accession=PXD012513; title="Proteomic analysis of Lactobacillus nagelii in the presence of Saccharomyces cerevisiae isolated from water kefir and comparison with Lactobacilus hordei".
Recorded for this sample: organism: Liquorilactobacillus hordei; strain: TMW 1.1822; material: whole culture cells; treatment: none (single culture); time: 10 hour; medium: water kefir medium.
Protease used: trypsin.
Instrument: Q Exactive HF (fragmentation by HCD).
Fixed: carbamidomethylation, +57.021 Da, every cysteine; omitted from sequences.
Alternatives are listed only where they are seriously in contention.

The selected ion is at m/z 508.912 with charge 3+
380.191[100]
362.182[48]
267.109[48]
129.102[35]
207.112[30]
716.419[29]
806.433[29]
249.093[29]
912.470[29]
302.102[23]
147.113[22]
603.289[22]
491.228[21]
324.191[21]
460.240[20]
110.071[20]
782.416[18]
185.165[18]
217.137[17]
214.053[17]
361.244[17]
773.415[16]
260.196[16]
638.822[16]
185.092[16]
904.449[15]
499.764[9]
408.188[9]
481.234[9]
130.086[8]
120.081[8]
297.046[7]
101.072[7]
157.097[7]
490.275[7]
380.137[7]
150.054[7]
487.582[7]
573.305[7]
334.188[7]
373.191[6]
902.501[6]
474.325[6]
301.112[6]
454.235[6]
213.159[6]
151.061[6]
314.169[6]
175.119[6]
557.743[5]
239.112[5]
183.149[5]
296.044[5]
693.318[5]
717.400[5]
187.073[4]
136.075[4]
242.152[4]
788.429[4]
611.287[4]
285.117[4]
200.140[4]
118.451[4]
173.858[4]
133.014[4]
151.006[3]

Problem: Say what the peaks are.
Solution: y1 at 147.113; y4 at 460.240; y7 at 773.415; y8 at 904.449; y10 2+ at 573.305; y11 2+ at 638.822; b2 at 249.093; b3 at 380.137; y1-H2O at 129.102; y1-NH3 at 130.086; b2-CH4SO at 185.092; prec-CH4SO 3+ at 487.582; Q immonium at 101.072

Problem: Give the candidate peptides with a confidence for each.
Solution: TM[Oxidation]MLQMGQKPSEK
Probability correct: 0.98
Alternative assignments: -

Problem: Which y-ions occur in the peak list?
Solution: y1, y4, y7, y8, y10 and y11.

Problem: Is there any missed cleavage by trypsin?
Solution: No missed sites.